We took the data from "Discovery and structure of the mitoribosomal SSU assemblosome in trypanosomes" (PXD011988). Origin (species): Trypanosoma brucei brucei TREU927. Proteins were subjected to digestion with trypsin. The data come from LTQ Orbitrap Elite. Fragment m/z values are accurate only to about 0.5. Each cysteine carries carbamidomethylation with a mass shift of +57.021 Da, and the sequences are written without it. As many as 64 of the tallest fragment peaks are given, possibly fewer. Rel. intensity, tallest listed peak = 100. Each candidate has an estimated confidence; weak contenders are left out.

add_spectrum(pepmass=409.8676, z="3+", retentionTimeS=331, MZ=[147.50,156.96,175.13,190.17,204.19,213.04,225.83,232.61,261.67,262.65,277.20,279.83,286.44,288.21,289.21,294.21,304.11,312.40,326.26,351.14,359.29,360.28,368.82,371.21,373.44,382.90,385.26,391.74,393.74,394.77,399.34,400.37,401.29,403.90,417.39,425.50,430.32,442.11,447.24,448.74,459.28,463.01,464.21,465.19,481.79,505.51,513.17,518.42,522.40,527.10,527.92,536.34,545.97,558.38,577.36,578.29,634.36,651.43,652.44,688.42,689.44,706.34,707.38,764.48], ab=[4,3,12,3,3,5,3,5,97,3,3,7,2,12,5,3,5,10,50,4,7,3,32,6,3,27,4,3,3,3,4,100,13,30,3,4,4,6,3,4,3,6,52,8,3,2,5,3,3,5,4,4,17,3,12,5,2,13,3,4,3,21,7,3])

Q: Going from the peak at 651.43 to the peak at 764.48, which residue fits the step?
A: Spacing 113.05 -> leucine or isoleucine (L/I), residue mass 113.08.

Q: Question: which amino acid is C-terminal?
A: Residue: arginine (R).

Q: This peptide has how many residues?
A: A total of 9 residues.

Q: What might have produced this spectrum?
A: HRLDEICER
Posterior probability: 0.99

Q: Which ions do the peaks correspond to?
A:
175.13: y1
261.67: b4^2
294.21: b2
304.11: y2
326.26: b5^2
382.90: b6^2
403.90: parent-18^3
464.21: y3
465.19: y3 M+1
545.97: y8^2
577.36: y4
578.29: y4 M+1
651.43: b5
652.44: b5 M+1
706.34: y5
707.38: y5 M+1
764.48: b6